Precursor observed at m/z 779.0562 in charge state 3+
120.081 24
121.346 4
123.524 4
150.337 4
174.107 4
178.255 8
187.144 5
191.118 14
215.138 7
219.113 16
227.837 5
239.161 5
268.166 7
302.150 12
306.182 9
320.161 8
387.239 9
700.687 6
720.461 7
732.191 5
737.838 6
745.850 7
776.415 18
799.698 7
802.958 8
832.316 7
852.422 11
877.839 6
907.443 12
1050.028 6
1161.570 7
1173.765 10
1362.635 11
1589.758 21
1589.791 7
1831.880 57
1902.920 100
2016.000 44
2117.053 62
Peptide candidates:
1. FATLAELVQYYMEH[+57.0215]HGQLK, very low, 20%
2. FATLAELVQYYMEHH[+57.0215]GQLK, very low, 20%
Assignments for the leading candidate:
* 1902.920 = y15+
* 2117.053 = y17+
* 1831.880 = y14+
* 2016.000 = y16+
* 120.081 = F immonium
* 1589.758 = y12+
* 776.415 = y6+
* 219.113 = b2+
* 191.118 = a2+
* 302.150 = b3-H2O+
* 907.443 = y14-H2O++
* 1362.635 = y10+
* 320.161 = b3+
* 215.138 = int. TL
* 745.850 = y11++
* 1050.028 = y17-H2O++
* 187.144 = int. TL-CO

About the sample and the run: The sample material stems from Homo sapiens. Sample conditions: strain: Jurkat T cells with heavy-labelled Raji B cells; material: PD-1-OST affinity-purified complexes from cell lysate; extract: Strep-Tactin affinity purification. enzyme=trypsin. Spectra were acquired on Orbitrap Fusion Lumos. The software merged each recognised isotope cluster into one peak at charge 1.